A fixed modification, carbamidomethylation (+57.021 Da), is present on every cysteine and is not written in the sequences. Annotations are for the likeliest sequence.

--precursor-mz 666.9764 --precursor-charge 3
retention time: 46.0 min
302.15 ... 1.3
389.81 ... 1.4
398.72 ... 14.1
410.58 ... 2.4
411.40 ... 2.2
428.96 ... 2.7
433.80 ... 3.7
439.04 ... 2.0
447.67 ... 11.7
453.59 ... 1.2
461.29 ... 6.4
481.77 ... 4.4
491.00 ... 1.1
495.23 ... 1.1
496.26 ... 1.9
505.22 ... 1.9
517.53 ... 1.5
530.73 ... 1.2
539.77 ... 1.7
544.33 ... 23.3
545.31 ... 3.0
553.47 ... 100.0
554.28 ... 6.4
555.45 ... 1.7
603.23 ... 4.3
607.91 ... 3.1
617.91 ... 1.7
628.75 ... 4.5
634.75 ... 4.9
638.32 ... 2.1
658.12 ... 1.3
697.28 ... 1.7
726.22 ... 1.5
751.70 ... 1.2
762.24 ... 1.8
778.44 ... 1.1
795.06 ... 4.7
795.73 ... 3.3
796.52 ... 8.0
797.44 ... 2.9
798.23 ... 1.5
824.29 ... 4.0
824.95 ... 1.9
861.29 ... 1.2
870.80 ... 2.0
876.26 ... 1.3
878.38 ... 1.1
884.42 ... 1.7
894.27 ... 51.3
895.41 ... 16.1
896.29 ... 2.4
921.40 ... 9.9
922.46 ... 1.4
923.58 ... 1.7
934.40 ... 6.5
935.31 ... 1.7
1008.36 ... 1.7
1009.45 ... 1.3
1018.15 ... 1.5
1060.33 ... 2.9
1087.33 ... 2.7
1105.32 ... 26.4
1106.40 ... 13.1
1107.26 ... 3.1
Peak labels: 824.29: y7, 921.40: y8 +P, 461.29: y8^2, 1105.32: y10 +PS, 553.47: y10^2, 638.32: y12^2 +AV, 795.73: y15^2 +PSM, 894.27: b8, 1087.33: y10-18, 544.33: y10-18^2, 934.40: y17-18^2, 398.72: b8-98^2, 1060.33: b10-18, 447.67: b8^2 or b9-98^2, 895.41: b8+i, 922.46: y8+i, 1106.40: y10+i
Peptide: LKS[Phospho]PSMAVPSPGWVAS[Phospho]PK - 90%; LKSPS[Phospho]MAVPSPGWVAS[Phospho]PK - 10%
Same sequence; the site is what is uncertain.
Elemental formula: C84H137N21O29P2S
Calculated monoisotopic mass: 1997.9087 Da
Error: -0.7 ppm
Share of listed intensity explained: 73%
Backbone bonds with an ion: 5 of 17
Source protein: B-cell CLL/lymphoma 9-like protein (Bcl9l, Q67FY2)
Neutral mass: 1997.907 Da

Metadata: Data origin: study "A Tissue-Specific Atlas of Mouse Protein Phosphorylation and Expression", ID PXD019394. The sample was obtained from Mus musculus. Sample details: run type: fraction series; material: testis; extract: phosphopeptides, SCX-IMAC enrichment; fraction: 5. The digesting enzyme was trypsin. MS instrument: LTQ Orbitrap | fragmentation: CID. Low-resolution MS/MS; allow 0.5 m/z on fragment masses.